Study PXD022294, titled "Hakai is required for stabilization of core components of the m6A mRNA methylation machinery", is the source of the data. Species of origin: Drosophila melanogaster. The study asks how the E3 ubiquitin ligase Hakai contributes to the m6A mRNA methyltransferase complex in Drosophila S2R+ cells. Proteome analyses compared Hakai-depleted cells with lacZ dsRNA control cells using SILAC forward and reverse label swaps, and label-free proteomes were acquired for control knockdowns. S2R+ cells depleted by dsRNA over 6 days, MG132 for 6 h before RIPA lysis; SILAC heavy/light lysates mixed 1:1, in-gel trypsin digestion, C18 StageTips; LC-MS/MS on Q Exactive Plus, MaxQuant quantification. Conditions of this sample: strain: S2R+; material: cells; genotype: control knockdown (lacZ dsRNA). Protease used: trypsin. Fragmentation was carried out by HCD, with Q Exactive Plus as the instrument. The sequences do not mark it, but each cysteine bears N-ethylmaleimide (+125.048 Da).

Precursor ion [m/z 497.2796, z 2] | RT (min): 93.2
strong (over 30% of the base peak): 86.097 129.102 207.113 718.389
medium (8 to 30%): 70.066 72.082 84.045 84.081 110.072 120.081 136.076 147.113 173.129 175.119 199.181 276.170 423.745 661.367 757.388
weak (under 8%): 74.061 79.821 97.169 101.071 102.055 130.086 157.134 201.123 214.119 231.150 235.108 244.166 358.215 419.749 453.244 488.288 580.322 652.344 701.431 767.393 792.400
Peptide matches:
#1 FKGPEFIR [good, 95%]
PTMs: none
Formula: C48H72N12O11
Calculated monoisotopic mass: 992.5444 Da
Matched intensity: 51%
Backbone bonds with an ion: 4 of 7
Precursor neutral mass: 992.545 Da
Order not fixed by the main ion series: P4-I7
Assigned peaks:
- 70.066: imm(P)
- 84.045: imm(E-H2O)
- 84.081: imm(K-NH3)
- 86.097: imm(L/I)
- 102.055: imm(E)
- 120.081: imm(F)
- 175.119: y1
- 207.113: b4-NH3²⁺
- 276.170: b2
- 423.745: y7²⁺
- 661.367: y5
- 718.389: y6